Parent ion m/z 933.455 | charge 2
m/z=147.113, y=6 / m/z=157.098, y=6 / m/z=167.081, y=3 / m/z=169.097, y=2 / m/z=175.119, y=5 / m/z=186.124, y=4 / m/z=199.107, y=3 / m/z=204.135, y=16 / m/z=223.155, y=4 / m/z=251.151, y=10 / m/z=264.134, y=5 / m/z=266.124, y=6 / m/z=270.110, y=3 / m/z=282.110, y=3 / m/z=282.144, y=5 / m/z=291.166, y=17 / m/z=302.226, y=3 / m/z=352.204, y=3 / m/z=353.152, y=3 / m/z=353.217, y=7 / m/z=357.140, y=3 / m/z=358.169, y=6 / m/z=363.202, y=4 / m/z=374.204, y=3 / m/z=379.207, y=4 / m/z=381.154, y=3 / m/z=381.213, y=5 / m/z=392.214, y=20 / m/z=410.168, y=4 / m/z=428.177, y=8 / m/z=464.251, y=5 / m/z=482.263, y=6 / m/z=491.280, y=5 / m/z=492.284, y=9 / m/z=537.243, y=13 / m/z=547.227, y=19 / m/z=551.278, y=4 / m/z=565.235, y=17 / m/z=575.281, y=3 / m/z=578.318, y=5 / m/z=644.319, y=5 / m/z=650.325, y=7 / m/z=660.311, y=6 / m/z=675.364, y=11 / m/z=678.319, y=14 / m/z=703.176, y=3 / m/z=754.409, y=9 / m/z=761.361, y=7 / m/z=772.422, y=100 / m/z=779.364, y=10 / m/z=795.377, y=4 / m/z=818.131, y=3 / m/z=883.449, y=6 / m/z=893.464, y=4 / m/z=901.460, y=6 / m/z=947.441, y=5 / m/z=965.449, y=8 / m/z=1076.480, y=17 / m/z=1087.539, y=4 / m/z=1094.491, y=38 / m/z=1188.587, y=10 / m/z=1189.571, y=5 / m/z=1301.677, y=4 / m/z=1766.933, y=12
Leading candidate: SPDGAHLTWEPPSVTSGK
Match probability: 99%
Calculated monoisotopic mass: 1864.8955 Da
Intensity explained: 83%
Backbone bonds with an ion: 14 of 17
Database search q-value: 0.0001
From protein: Host cell factor 1 (HCFC1, P51610)
Taxon: Homo sapiens
Neutral mass: 1864.895 Da
Identified fragments:
147.11 y1
157.10 a2
167.08 b2-H2O
186.12 y2-H2O
204.14 y2
223.16 internal HL-CO
251.15 internal HL
264.13 internal PPS-H2O
266.12 internal GAH
270.11 internal PDG
282.11 b3-H2O
282.14 internal PPS
291.17 y3
357.14 b4
374.20 y4-H2O
379.21 internal GAHL
381.15 internal DGAH
381.21 internal PPSV
392.21 y4
410.17 b5-H2O
428.18 b5
482.26 internal PPSVT
491.28 y5
537.24 a6
547.23 b6-H2O
565.24 b6
578.32 y6
650.33 a7
660.31 b7-H2O
675.36 y7
678.32 b7
754.41 y8-H2O
761.36 b8-H2O
772.42 y8
779.36 b8
883.45 y9-H2O
901.46 y9
947.44 b9-H2O
965.45 b9
1076.48 b10-H2O
1087.54 y10
1094.49 b10
1188.59 y11
1301.68 y12

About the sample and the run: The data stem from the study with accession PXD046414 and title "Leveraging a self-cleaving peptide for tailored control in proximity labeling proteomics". Sampled organism(s): Homo sapiens. Recorded for this sample: material: cells; extract: streptavidin pull-down of biotinylated proteins. The digest was prepared with trypsin. The experiment used Q Exactive HF as its mass spectrometer. Note that fragments of known charge are reported as if singly charged.